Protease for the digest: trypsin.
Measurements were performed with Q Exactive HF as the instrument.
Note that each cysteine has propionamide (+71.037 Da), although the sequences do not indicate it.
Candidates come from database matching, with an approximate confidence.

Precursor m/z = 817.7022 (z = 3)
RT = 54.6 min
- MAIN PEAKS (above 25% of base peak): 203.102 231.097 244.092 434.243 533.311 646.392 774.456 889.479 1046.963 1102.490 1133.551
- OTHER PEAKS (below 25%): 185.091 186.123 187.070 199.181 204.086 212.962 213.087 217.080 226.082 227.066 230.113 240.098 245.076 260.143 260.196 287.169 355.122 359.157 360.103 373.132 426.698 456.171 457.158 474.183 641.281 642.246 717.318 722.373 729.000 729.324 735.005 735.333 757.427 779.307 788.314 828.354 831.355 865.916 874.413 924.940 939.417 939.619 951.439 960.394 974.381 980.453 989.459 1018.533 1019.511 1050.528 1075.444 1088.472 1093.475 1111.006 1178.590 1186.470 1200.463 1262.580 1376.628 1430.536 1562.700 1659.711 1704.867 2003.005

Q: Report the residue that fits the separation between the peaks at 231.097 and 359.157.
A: The observed gap, 128.060, agrees with the residue mass of glutamine (Q), 128.059.

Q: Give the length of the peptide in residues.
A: The peptide has 20 residues.

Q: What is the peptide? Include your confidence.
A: TEQDETGKWNEDEDQIVCLK
Estimated probability: 99%
Close rivals: none in contention

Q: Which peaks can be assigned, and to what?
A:
203.102 → a2
434.243 → y3
231.097 → b2
533.311 → y4
1102.490 → y18-NH3²⁺
646.392 → y5
1133.551 → y9
1046.963 → y17²⁺
889.479 → y7
774.456 → y6
244.092 → int. QD
1018.533 → y8
1376.628 → y11
924.940 → y15²⁺
1562.700 → y12
757.427 → y6-NH3
1111.006 → y18²⁺
260.196 → y2
359.157 → b3
874.413 → y14²⁺
474.183 → b4
989.459 → y16²⁺
227.066 → int. DE-H2O
245.076 → int. DE
980.453 → y16-H2O²⁺
1262.580 → y10
186.123 → int. GK
355.122 → int. EQD-H2O
213.087 → b2-H2O
373.132 → int. EQD
456.171 → b4-H2O
865.916 → y14-NH3²⁺
457.158 → b4-NH3
217.080 → int. DE-CO
287.169 → int. TGK
360.103 → int. DED

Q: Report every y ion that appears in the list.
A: y2, y3, y4, y5, y6, y7, y8, y9, y10, y11, y12, y14, y15, y16, y17 and y18.